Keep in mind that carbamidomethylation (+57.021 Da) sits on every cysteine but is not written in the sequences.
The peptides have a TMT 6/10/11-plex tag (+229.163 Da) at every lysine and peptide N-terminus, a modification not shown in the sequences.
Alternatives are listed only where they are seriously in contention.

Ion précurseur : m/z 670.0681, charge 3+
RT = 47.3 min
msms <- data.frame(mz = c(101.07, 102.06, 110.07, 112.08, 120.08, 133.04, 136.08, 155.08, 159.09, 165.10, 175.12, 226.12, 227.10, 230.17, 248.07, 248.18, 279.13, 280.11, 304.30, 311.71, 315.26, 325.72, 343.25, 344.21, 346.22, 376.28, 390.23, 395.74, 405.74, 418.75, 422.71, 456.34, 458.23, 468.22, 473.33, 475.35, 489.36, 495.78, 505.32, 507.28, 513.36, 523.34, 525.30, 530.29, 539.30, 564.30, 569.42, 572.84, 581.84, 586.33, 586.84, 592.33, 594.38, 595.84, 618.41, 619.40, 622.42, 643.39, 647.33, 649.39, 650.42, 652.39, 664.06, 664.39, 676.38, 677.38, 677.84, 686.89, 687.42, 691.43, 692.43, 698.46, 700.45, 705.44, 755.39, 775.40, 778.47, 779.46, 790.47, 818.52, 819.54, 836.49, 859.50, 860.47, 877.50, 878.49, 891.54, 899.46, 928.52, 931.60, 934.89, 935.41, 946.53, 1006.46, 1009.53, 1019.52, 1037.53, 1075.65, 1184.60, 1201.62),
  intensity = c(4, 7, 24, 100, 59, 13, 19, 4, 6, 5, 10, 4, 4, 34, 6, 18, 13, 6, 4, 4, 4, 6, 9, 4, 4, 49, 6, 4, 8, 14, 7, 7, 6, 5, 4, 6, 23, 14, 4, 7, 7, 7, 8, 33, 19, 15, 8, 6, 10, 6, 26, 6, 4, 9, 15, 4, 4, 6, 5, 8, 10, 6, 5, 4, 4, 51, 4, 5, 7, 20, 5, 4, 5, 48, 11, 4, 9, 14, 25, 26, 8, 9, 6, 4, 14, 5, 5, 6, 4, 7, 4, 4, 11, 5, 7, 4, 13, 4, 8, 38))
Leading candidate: LIGHEGPGSLLSELK - 99%
Formula: C85[13C]8H156N20[15N]2O26
Precursor error: +2.7 ppm
Matched intensity: 40%
Bond coverage: 14 of 14
From protein: Insulin-degrading enzyme (Ide, P35559)
Protein positions: 337-351
Protein's organism: Rattus norvegicus
Observed mass: 2007.182 Da
Termini: one end was not made by the enzyme
Explained peaks:
immonium E 102.06
immonium H 110.07
whole tag 230.17
a(1) 315.26
b(4)++ 325.72
b(1) 343.25
y(4)-H2O++ 344.21
y(1) 376.28
b(5)++ 390.23
b(6)++ 418.75
b(2) 456.34
y(2) 489.36
b(8)++ 495.78
b(3) 513.36
b(9)-H2O++ 530.29
b(9)++ 539.30
b(10)-H2O++ 586.84
b(10)++ 595.84
y(3) 618.41
a(4) 622.42
b(11)-H2O++ 643.39
b(4) 650.42
b(11)++ 652.39
prec-H2O+++ 664.06
prec-NH3+++ 664.39
b(12)-H2O++ 686.89
y(4)-H2O 687.42
y(4) 705.44
b(5) 779.46
y(5) 818.52
b(6) 836.49
y(6) 931.60
y(8) 1075.65

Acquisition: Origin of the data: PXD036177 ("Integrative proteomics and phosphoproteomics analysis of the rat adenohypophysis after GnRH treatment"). Sampled organism(s): Rattus norvegicus. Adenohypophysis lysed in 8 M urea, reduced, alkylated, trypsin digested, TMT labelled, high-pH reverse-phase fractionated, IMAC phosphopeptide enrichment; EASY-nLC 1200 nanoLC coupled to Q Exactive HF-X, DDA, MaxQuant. The sample: material: adenohypophysis; multiplexed conditions: negative control and GnRH (gonadorelin) treated. The sample was digested using trypsin. The technique used to fragment the peptides was HCD.